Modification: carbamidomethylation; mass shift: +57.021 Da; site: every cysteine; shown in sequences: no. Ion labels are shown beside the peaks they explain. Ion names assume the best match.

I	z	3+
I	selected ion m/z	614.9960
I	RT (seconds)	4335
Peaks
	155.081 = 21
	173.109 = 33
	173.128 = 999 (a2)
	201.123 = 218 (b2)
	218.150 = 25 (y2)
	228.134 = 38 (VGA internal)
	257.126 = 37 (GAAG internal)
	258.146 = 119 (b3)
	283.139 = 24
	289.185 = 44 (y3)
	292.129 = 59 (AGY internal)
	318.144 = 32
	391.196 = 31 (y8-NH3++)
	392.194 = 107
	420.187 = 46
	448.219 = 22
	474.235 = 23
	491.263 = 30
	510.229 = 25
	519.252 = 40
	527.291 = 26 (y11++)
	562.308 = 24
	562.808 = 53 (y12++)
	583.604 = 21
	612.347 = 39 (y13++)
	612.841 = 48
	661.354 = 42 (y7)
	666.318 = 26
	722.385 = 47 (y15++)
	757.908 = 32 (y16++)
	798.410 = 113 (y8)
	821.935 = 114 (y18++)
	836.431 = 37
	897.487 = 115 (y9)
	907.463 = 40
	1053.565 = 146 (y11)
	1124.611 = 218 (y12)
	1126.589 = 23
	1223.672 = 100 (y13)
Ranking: {"TVGAAGYVAGVVHDSAVAAK": "99%"}
Formula: C81H131N23O26
Theoretical neutral mass: 1841.9636 Da
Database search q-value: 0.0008
Protein's organism: Ramazzottius varieornatus
Measured neutral mass: 1841.966 Da
Termini: one end was not made by the enzyme
Order not fixed by the main ion series: T1-V2, G6-Y7, G10-V11, D14-V17, A19-K20

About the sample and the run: Species listed for the study: Ramazzottius varieornatus and Hypsibius exemplaris. Recorded for this sample: material: storage cells; treatment: starved 48 h. The protease here was trypsin. Acquisition details: instrument Orbitrap Exploris 480, fragmentation HCD.